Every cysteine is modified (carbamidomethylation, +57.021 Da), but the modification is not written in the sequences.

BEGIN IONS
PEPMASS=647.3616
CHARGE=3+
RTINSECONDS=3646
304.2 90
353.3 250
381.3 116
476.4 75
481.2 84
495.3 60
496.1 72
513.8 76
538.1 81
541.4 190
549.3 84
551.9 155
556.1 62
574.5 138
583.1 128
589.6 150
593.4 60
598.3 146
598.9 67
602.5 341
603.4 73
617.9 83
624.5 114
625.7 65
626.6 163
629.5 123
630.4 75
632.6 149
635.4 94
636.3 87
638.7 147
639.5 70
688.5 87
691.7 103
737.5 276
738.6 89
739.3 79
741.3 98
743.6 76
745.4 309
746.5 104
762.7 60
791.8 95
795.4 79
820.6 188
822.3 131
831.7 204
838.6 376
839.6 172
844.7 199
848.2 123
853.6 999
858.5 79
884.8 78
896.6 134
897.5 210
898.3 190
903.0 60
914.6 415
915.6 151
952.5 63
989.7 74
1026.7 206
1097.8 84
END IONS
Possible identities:
* RAEAIFGPFLTYNTLVK, almost certain, 99%
Modifications: none
Elemental formula: C92H142N22O24
Share of listed intensity explained: 34%
Cleavages seen: 8 of 16
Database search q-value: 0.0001
Measured neutral mass: 1939.063 Da
Stretches of unproven order: R1-I5, P8-F9, N13-V16
Interpreted peaks:
476.4,y8(2+)
495.3,b9(2+)
541.4,b5
551.9,b10(2+)
574.5,y5
589.6,y10-18(2+)
593.4,b11-18(2+)
598.3,y10(2+)
602.5,b11(2+)
688.5,b6
737.5,y6
738.6,y6 isotope
745.4,b7
746.5,b7 isotope
838.6,y7
839.6,y7 isotope
848.2,b15(2+) or y15-18(2+)
897.5,b16(2+)
989.7,b9

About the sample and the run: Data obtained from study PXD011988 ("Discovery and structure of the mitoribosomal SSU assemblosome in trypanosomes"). Sampled organism(s): Trypanosoma brucei brucei TREU927. Experimental condition: strain: TREU927; material: affinity-purified mitoribosomal small subunit assembly intermediate. enzyme=trypsin. Analysis was carried out on LTQ Orbitrap Elite. Expect fragment mass errors of up to 0.5 m/z.